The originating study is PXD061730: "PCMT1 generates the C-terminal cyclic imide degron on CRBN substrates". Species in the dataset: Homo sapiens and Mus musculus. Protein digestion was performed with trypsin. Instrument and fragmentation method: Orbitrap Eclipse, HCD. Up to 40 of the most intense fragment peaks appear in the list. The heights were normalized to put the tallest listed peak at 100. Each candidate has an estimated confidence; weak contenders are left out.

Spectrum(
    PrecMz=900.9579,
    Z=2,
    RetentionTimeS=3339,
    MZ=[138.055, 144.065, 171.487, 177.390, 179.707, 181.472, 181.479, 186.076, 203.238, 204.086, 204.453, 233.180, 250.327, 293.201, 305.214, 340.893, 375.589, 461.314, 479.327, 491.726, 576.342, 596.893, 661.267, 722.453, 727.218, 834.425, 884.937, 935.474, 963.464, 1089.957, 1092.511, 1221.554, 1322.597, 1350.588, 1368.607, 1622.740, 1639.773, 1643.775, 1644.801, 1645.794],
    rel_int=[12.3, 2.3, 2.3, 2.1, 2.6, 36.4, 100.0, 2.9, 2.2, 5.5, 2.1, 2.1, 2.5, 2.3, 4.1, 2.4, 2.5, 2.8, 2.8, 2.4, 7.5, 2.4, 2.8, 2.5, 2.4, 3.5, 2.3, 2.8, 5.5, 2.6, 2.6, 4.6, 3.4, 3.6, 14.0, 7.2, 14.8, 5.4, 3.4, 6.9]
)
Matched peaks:
576.342  b2
963.464  b5
1221.554  b7
305.214  tag ion
1350.588  b8
834.425  b4
1322.597  y8-H2O
935.474  a5
461.314  b1
1092.511  b6
Shortlist:
#1 [+304.2071]-RDEEEEEEK[+304.2071] [90%]
Calculated mass: 1799.9034 Da; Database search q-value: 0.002; Protein's organism: Mus musculus; Measured neutral mass: 1799.901 Da; Stretches of unproven order: none